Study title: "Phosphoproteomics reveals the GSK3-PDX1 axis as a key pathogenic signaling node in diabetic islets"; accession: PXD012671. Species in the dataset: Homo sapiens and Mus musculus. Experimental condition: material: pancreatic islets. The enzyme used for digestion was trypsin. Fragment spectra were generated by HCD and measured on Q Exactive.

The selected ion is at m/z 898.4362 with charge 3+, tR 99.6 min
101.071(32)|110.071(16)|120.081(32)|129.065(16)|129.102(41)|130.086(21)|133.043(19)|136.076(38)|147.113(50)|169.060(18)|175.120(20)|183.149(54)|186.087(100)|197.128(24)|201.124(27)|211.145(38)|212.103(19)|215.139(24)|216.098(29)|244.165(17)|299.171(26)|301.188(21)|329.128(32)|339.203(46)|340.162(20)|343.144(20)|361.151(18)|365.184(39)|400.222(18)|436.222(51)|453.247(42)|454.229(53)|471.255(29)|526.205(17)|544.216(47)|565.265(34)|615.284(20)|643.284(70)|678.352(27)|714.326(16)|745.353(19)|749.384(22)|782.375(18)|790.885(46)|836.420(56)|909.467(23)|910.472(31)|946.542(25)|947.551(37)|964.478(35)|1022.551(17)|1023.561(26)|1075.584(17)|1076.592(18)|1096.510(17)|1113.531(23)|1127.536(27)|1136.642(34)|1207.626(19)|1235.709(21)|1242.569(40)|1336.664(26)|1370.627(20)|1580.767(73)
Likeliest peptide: GQLTAPAC(cam)SQVPLQDYQSALEASMK
Match probability: 99%
PTMs: carbamidomethylation on C8; Molecular formula: C114H185N31O40S2; Calculated mass: 2692.2837 Da; Intensity explained: 71%; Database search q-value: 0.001; Protein match: Enoyl-[acyl-carrier-protein] reductase, mitochondrial (MECR, Q9BV79)
Peak identities:
b2	186.087
y14	1580.767
internal PAC(cam)SQV	643.284
y8	836.420
internal PL-CO	183.149
b5-NH3	454.229
y4	436.222
y1	147.113
internal PAC(cam)SQ	544.216
internal PLQ	339.203
y14 2+	790.885
b5-H2O	453.247
y1-H2O	129.102
y11	1242.569
y3	365.184
internal PL	211.145
imm. Y	136.076
y9	964.478
y5	565.265
internal PAC(cam)	329.128
imm. Q	101.071
b5	471.255
internal SQ	216.098
y6	678.352
y10	1127.536
b3	299.171
internal LT	215.139
internal VP	197.128
b11	1113.531
y7	749.384
y1-NH3	130.086
y12	1370.627
imm. C(cam)	133.043
internal PLQDYQ	745.353
y14-NH3 2+	782.375
b2-NH3	169.060
b4	400.222
b11-NH3	1096.510